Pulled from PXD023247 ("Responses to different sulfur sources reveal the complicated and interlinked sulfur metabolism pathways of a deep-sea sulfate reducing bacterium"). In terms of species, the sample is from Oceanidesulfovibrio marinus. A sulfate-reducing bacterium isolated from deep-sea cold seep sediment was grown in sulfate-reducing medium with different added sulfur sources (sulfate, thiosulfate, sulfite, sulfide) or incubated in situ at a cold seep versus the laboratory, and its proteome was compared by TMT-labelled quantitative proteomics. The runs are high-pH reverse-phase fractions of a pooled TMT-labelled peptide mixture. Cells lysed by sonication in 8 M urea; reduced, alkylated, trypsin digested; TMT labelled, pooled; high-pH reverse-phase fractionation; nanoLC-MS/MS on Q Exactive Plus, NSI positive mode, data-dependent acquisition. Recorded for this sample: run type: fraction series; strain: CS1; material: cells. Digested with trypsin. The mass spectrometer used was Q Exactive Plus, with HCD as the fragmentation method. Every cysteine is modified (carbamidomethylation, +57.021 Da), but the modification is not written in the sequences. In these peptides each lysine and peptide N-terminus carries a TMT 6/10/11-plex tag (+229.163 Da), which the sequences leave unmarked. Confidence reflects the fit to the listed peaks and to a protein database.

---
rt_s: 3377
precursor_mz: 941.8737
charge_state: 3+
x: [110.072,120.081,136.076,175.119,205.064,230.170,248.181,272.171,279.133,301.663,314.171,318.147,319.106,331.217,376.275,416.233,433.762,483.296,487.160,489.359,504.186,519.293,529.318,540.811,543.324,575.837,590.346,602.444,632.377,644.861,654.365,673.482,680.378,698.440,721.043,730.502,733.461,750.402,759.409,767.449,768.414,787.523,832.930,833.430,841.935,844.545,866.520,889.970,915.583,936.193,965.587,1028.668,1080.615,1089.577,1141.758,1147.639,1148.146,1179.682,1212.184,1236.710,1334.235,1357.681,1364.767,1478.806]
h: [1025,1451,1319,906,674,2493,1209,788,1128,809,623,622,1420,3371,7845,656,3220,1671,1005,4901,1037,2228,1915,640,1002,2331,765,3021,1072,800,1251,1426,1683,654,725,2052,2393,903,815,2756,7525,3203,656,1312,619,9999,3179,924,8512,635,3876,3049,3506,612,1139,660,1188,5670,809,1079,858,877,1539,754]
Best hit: TPPELVVDVGQNGM[Oxidation]LLAGGGALLK
Match confidence: 99%
PTMs: oxidation on M14
Molecular formula: C120[13C]8H217N29[15N]2O37S
Error: +0.4 ppm
From protein: Cell shape-determining protein MreB (mreB, A0A6P1ZIH9)
Order taken from the database: P2-E4, G13-M14
Marked peaks: 205.06 [internal-GM[Oxidation]], 230.17 [tag ion], 314.17 [internal-VVD], 318.15 [internal-GM[Oxidation]L], 319.11 [internal-NGM[Oxidation]], 331.22 [b1], 376.28 [y1], 489.36 [y2], 602.44 [y3], 654.37 [b4], 673.48 [y4], 730.50 [y5], 767.45 [b5], 787.52 [y6], 844.55 [y7], 866.52 [b6], 915.58 [y8], 936.19 [p-NH3^3], 965.59 [b7], 1028.67 [y9], 1080.62 [b8], 1141.76 [y10], 1179.68 [b9], 1236.71 [b10], 1364.77 [b11], 1478.81 [b12]